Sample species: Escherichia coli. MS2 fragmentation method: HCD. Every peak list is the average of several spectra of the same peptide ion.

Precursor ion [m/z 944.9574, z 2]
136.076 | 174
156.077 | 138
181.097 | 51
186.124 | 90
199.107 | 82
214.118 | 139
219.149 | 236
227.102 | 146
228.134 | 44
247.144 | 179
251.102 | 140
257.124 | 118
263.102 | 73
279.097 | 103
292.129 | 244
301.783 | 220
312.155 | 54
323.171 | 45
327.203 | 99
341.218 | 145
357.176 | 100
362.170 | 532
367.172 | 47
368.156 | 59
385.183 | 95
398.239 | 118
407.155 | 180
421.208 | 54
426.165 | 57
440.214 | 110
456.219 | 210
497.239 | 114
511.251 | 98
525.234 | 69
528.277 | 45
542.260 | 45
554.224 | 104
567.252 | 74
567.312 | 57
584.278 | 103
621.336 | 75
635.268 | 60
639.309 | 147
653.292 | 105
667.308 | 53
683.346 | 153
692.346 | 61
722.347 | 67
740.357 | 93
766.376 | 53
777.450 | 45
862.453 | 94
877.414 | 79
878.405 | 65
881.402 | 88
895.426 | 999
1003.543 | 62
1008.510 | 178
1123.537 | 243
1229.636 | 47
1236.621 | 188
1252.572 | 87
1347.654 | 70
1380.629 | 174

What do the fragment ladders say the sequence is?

The precursor ion at m/z 944.9574 carries charge 2+, so its neutral mass is 1887.900 Da.

y-ion series, C-terminus onward, starting at 19.018 (water plus a proton):
y1 156.077: +137.059 = H
y2 257.124: +101.047 = T
y3 385.183: +128.059 = Q
y4 456.219: +71.036 = A
y5 584.278: +128.059 = Q
y6 683.346: +99.068 = V
y8 895.426: +212.080 = possibly D + P
y9 1008.510: +113.084 = L/I
y10 1123.537: +115.027 = D
y11 1236.621: +113.084 = L/I
Last y ion to MH+: 652.29 = residues left unassigned

b ions, from the N-terminus, starting at a proton (1.007):
b2 247.144: +246.137 = possibly F + V
b3 362.170: +115.026 = D
b4 525.234: +163.064 = Y
b5 653.292: +128.058 = Q
b6 766.376: +113.084 = L/I
b7 881.402: +115.026 = D

These steps get as far as <246.137>DYQLDL<212.080>VQAQTH, leaving the gaps open. I and L are not distinguished.

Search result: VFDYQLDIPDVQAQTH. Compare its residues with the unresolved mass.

VF accounts for the 246.137 gap (calc. 246.137).
PD accounts for the 212.080 gap (calc. 212.080).
Peptide mass: 1887.900 Da (calculated).

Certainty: 0.99
Assigned peaks:
156.077	y1+
257.124	y2+
385.183	y3+
456.219	y4+
584.278	y5+
683.346	y6+
895.426	y8+
1008.510	y9+
1123.537	y10+
1236.621	y11+
247.144	b2+
362.170	b3+
525.234	b4+
653.292	b5+
766.376	b6+
881.402	b7+
367.172	y3-H2O+
368.156	y3-NH3+
567.252	y5-NH3+
877.414	y8-H2O+
878.405	y8-NH3+
1347.654	y12-NH3+
219.149	a2+
497.239	a4+
228.134	internal-VQ
251.102	internal-DY-CO
263.102	internal-FD
279.097	internal-DY
292.129	internal-YQ
312.155	internal-PDV
357.176	internal-QLD
407.155	internal-DYQ
426.165	internal-FDY
440.214	internal-PDVQ
511.251	internal-PDVQA
554.224	internal-FDYQ
639.309	internal-PDVQAQ
136.076	Y immonium